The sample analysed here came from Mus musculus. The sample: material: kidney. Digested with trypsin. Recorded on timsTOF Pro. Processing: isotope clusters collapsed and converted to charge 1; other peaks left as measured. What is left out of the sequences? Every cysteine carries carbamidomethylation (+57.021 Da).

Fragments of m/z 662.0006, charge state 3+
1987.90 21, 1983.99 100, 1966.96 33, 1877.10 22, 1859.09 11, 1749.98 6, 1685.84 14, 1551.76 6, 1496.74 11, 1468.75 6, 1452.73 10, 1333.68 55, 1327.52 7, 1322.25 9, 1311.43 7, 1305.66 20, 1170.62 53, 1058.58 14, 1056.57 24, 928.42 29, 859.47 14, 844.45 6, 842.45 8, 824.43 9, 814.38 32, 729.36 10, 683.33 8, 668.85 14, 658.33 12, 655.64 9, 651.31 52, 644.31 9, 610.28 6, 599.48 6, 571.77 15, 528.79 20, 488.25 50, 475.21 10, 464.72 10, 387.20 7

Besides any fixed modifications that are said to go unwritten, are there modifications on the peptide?
Yes, modified as follows: hydroxyisobutyrylation on K8.

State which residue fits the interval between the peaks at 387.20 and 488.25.
The match is threonine (T): gap 101.05, residue mass 101.05.

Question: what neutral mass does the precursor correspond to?
1982.980 Da = 3 × (m/z − 1.00728).

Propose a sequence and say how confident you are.
- EVLHSYLK[hydroxyisobutyryl]NYYTPDR - 90%

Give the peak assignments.
  1983.99 parent
  1333.68 b10
  1170.62 b9
  651.31 y5
  488.25 y4
  814.38 y6
  928.42 y7
  1056.57 b8
  528.79 b8++
  571.77 y8++
  658.33 b10-H2O++
  1496.74 b11
  729.36 b6
  824.43 b7-H2O
  842.45 b7
  387.20 y3
  1468.75 a11

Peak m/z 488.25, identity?
Ion: y4. m/z: 488.25. Corresponds to the last 4 residues (TPDR), charge 1+.

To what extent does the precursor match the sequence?
Compared with the calculated m/z (661.9985), the error amounts to +3.1 ppm.